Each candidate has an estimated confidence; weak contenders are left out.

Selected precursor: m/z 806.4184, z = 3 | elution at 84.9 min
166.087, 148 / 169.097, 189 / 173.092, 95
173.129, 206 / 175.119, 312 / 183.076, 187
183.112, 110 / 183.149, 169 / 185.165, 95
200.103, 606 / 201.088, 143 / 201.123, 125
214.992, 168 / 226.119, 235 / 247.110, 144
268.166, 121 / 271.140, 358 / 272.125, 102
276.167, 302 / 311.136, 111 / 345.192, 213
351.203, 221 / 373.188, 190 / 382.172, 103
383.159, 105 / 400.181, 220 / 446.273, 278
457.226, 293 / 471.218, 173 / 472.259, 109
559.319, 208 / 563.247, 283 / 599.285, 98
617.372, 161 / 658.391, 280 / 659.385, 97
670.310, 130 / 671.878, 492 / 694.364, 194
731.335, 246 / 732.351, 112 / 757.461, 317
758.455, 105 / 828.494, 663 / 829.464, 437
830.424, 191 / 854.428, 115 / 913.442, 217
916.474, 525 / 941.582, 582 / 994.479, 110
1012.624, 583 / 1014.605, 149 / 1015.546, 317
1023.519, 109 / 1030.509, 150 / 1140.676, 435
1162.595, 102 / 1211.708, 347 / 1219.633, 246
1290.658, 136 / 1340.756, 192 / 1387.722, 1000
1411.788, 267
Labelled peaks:
mz,ion
175.119,y1 +R
617.372,y5
916.474,y8 +SPD
1015.546,y9 +V
1162.595,y10 +F
1219.633,y11 +G
1290.658,y12 +A
1387.722,y13 +P
694.364,y13++
247.110,b2 +VM[+15.9949]
563.247,b6
731.335,b8 +PA
1030.509,b11 +VTV
183.112,b2-CH4SO
913.442,b10-H2O
226.119,int GAP
268.166,int PAV
373.188,int PAGF
472.259,int PAGFV
Leading candidate: VM[+15.9949]STGAPAVTVPAGFVSPDLSELR
P(correct): 90%
Alternative assignments: none
Mods: oxidation on M2
Elemental formula: C106H173N27O35S
Backbone bonds with an ion: 11 of 23
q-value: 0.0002
Protein's organism: Ectocarpus siliculosus
Residues whose order the peaks leave open: V1-M2, S3-A6, P7-A8, V9-V11, S17-D19, L20-L23
Further peaks fit a co-eluting peptide: AQAEAQALAVVAEALR [z=2] - b2 200.103, b3 271.140, b4 400.181, b5 471.218, y5 559.319, y6 658.391, y7 757.461, y8 828.494, y9 941.582, y11 1140.676, y12 1211.708, y13 1340.756, y14 1411.788

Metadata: Sample organism: Ectocarpus siliculosus. Sample conditions: strain: Ec32; material: histones from isolated nuclei; extract: acid-extracted histones, SDS-PAGE gel band, protease digest. The protein sample was treated with trypsin for digestion. Instrument and fragmentation method: Q Exactive HF-X, HCD.